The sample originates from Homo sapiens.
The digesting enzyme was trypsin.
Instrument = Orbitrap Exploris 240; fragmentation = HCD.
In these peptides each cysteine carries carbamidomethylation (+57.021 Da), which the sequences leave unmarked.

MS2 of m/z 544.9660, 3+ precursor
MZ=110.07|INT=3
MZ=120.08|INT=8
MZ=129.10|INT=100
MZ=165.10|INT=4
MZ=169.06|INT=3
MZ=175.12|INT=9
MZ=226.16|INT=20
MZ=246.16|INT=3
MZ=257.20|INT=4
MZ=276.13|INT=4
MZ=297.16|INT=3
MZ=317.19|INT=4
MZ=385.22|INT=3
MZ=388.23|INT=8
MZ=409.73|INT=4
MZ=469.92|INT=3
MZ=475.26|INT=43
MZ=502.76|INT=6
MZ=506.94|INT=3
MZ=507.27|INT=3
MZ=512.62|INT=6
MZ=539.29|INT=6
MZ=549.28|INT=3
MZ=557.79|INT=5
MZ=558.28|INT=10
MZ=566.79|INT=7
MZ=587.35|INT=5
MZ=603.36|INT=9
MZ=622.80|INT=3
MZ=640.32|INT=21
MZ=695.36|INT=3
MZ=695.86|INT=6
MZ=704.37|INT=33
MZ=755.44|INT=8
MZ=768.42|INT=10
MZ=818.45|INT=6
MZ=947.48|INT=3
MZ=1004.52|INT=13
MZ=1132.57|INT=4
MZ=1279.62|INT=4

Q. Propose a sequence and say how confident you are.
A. PKKFQGENTKSAAAR
Conf.: 0.99
Other contenders: n/a

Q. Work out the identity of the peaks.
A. 175.12 [y1], 246.16 [y2], 317.19 [y3], 388.23 [y4], 475.26 [y5], 603.36 [y6], 818.45 [y8], 409.73 [y8 2+], 1004.52 [y10], 502.76 [y10 2+], 1132.57 [y11], 566.79 [y11 2+], 640.32 [y12 2+], 704.37 [y13 2+], 469.92 [y13 3+], 768.42 [y14 2+], 512.62 [y14 3+], 226.16 [b2], 557.79 [y11-H2O 2+], 558.28 [y11-NH3 2+], 695.36 [y13-H2O 2+], 695.86 [y13-NH3 2+], 539.29 [precursor-NH3 3+], 257.20 [int KK], 276.13 [int FQ], 120.08 [immonium F]